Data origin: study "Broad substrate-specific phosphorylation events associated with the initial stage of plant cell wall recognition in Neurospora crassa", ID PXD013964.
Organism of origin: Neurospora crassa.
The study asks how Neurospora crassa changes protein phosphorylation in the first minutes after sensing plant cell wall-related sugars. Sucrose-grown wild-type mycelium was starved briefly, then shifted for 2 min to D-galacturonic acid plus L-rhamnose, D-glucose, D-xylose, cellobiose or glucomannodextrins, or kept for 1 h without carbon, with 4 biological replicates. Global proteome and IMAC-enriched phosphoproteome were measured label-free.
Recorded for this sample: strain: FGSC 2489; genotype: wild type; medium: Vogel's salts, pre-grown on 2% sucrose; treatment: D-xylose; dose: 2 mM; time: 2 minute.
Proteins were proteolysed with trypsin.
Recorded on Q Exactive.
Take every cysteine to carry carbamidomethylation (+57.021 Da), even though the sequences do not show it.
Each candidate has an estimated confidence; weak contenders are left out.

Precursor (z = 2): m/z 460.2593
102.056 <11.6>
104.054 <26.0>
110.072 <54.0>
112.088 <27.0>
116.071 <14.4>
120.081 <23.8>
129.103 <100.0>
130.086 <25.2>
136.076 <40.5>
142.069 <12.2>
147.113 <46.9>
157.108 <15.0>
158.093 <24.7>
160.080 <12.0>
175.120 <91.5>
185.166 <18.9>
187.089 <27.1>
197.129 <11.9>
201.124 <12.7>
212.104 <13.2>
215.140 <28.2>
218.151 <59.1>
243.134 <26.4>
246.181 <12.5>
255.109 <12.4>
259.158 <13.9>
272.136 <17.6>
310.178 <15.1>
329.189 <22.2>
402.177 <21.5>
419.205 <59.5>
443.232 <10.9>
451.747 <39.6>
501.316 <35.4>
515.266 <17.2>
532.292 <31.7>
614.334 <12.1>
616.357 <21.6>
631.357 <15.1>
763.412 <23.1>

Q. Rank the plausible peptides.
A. RFDIVNR
Confidence: confident, 99%

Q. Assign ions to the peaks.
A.
immonium R-NH3	112.088
immonium F	120.081
y1-H2O	157.108
y1-NH3	158.093
y1	175.120
y2-NH3	272.136
b3-NH3	402.177
b3	419.205
precursor-NH3++	451.747
y4	501.316
b4-NH3	515.266
b4	532.292
b5-NH3	614.334
b5	631.357
y6	763.412

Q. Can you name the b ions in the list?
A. b3, b4 and b5.